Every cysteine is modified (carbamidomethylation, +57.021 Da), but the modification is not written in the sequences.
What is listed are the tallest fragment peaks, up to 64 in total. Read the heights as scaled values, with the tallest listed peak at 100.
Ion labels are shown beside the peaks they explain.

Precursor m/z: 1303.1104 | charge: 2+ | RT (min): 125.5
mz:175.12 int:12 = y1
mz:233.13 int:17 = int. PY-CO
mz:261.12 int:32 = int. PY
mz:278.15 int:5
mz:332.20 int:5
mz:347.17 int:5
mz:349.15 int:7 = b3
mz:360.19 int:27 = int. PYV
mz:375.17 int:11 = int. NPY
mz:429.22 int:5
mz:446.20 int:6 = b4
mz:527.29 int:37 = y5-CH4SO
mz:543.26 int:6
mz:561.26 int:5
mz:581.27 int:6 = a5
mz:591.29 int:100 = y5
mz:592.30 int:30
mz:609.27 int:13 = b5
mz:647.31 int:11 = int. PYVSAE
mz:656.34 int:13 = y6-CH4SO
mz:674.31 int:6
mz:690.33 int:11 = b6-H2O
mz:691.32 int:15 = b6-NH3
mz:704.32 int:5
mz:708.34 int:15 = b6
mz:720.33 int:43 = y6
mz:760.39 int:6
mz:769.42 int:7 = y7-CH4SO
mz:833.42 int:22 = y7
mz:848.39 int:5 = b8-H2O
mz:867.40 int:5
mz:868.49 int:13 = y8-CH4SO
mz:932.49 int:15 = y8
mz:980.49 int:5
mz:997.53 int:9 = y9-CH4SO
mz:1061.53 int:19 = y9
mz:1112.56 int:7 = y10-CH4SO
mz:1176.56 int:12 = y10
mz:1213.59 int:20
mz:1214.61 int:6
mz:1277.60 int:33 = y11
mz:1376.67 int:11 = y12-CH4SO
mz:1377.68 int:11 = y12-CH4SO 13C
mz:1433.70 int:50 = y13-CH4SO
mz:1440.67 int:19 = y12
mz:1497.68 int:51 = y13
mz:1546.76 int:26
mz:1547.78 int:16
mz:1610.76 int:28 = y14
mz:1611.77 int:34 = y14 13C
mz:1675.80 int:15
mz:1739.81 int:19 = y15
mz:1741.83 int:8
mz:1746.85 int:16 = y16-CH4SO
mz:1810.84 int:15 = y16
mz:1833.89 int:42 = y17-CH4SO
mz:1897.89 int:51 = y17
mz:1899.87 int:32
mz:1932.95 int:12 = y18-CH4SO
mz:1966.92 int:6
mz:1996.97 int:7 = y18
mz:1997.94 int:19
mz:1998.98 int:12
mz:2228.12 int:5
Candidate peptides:
1. FSNPYVSAELGYTDEVIEPAM[Oxidation]TR (confident)
Mods: oxidation on M21 | Molecular formula: C115H173N27O40S | Backbone bonds with an ion: 17 of 22 | Residues whose order the peaks leave open: F1-N3, P19-T22

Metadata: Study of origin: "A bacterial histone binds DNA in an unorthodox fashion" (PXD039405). Recorded for this sample: organism: Bdellovibrio bacteriovorus; material: cells; extract: whole cell extract; method: Q Exactive, HCD, 120 min gradient. The proteins had been digested by trypsin. Precursors were fragmented using HCD.